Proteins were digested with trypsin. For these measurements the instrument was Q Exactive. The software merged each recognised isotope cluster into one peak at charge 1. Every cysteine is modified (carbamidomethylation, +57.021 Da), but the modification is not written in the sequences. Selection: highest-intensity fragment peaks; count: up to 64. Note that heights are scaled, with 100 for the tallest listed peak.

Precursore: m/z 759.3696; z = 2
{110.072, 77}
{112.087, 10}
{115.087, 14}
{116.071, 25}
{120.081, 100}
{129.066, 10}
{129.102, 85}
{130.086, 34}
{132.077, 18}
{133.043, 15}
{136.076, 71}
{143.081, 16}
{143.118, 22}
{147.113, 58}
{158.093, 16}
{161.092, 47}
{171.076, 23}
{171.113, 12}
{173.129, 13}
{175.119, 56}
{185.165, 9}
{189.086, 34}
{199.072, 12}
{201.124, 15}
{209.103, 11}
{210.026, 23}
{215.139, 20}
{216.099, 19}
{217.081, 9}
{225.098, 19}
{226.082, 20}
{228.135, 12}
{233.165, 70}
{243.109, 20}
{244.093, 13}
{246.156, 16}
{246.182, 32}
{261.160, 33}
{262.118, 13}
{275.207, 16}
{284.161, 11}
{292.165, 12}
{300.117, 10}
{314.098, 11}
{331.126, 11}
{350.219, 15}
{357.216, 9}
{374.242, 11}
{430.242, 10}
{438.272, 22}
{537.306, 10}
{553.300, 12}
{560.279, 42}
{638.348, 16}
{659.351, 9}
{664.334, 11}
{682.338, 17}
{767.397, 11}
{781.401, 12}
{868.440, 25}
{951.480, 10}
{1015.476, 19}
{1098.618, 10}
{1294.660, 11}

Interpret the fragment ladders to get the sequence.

From precursor m/z 759.3696 and charge 2+, the neutral mass comes to 1516.725 Da.

In the y series, reading runs from the C-terminus and begins at water plus a proton (19.018):
y1 147.113: +128.095 = K
y2 246.182: +99.069 = V
y3 374.242: +128.060 = Q
y4 537.306: +163.064 = Y
y5 638.348: +101.042 = T
y6 767.397: +129.049 = E
y7 868.440: +101.043 = T
y8 1015.476: +147.036 = M(+15.99)
Last y ion to whole peptide (MH+): 502.26 = an unassigned stretch

Sequence with mass gaps: [gap 502.26]M[+15.9949]TETYQVK.

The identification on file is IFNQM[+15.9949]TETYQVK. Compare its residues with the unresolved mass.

IFNQ weighs 502.254, for the gap of 502.26.
Whole peptide: calculated 1516.723 Da, measured 1516.725.

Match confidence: 99%
Assigned peaks: 120.081 -> immonium F, 129.102 -> y1-H2O, 130.086 -> y1-NH3, 136.076 -> immonium Y, 147.113 -> y1, 233.165 -> a2, 246.182 -> y2, 261.160 -> b2, 357.216 -> y3-NH3, 374.242 -> y3, 537.306 -> y4, 638.348 -> y5, 767.397 -> y6, 868.440 -> y7, 951.480 -> y8-CH4SO, 1015.476 -> y8